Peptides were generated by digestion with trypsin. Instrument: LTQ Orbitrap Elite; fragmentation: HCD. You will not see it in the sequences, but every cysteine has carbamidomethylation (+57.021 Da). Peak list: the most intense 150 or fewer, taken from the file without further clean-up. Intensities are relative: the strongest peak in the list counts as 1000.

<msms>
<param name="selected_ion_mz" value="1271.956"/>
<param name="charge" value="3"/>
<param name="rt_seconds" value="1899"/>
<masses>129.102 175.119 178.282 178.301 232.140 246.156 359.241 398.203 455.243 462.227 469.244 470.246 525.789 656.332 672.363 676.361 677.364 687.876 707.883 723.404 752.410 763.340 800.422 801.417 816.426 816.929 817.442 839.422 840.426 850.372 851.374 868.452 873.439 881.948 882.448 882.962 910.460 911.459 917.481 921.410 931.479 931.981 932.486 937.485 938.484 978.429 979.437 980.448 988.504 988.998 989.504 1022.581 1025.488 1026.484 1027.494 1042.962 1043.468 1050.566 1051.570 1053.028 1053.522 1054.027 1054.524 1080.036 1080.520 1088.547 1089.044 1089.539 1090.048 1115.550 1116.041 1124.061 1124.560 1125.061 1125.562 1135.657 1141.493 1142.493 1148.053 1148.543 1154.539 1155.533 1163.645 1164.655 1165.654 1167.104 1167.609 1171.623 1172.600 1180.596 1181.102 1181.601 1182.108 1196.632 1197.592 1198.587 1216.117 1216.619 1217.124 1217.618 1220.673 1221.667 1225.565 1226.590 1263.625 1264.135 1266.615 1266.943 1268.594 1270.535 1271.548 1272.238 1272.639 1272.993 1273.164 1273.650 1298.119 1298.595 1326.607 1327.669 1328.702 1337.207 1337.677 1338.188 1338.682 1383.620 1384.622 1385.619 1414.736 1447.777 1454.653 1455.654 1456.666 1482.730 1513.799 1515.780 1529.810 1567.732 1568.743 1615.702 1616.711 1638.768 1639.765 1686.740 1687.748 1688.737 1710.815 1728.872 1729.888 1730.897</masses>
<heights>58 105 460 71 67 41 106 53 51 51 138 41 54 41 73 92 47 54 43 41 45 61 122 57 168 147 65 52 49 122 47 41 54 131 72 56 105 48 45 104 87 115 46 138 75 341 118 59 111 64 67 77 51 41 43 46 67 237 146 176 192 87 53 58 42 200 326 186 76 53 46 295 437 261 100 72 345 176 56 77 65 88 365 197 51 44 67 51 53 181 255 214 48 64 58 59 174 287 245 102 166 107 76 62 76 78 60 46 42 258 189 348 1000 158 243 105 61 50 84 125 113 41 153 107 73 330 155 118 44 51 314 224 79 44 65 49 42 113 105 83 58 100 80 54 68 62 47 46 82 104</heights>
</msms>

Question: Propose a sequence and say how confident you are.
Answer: STDRVLGAHILGPGAGEMVNEAALALEYGASCEDIAR
Estimated confidence: very strong
Competing matches: -

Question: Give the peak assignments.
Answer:
175.119 → y1+
246.156 → y2+
359.241 → y3+
469.244 → b9++
525.789 → b10++
672.363 → b6+
687.876 → b14++
723.404 → b15++
763.340 → y6+
800.422 → b8+
816.426 → b17++
816.929 → b17++ iso1
850.372 → y7+
851.374 → y7+ iso1
873.439 → b18-NH3++
881.948 → b18++
882.448 → b18++ iso1
921.410 → y8+
931.479 → b19++
931.981 → b19++ iso1
932.486 → b19++ iso2
937.485 → b9+
938.484 → b9+ iso1
978.429 → y9+
979.437 → y9+ iso1
980.448 → y9+ iso2
988.504 → b20++
988.998 → b20++ iso1
989.504 → b20++ iso2
1050.566 → b10+
1051.570 → b10+ iso1
1053.028 → b21++
1053.522 → b21++ iso1
1054.027 → b21++ iso2
1054.524 → b21++ iso3
1080.036 → b22-NH3++
1088.547 → b22++
1089.044 → b22++ iso1
1089.539 → b22++ iso2
1090.048 → b22++ iso3
1115.550 → b23-NH3++
1124.061 → b23++
1124.560 → b23++ iso1
1125.061 → b23++ iso2
1125.562 → b23++ iso3
1135.657 → a11+
1141.493 → y10+
1142.493 → y10+ iso1
1163.645 → b11+
1164.655 → b11+ iso1
1165.654 → b11+ iso2
1180.596 → b24++
1181.102 → b24++ iso1
1181.601 → b24++ iso2
1182.108 → b24++ iso3
1216.117 → b25++
1216.619 → b25++ iso1
1217.124 → b25++ iso2
1217.618 → b25++ iso3
1220.673 → b12+
1221.667 → b12+ iso1
1383.620 → y12+
1384.622 → y12+ iso1
1385.619 → y12+ iso2
1454.653 → y13+
1455.654 → y13+ iso1
1456.666 → y13+ iso2
1482.730 → b30++
1567.732 → y14+
1568.743 → y14+ iso1
1638.768 → y15+
1639.765 → y15+ iso1
Further peaks fit a co-eluting peptide: AMASINERPIIFALSNPTAQAECTAEDAYTLTEGR, 3+, precursor 1271.28. Ions: y2+ 232.140, y4+ 462.227, y6+ 676.361, y7+ 839.422, y8+ 910.460, y9+ 1025.488, y11+ 1225.565, y12+ 1326.607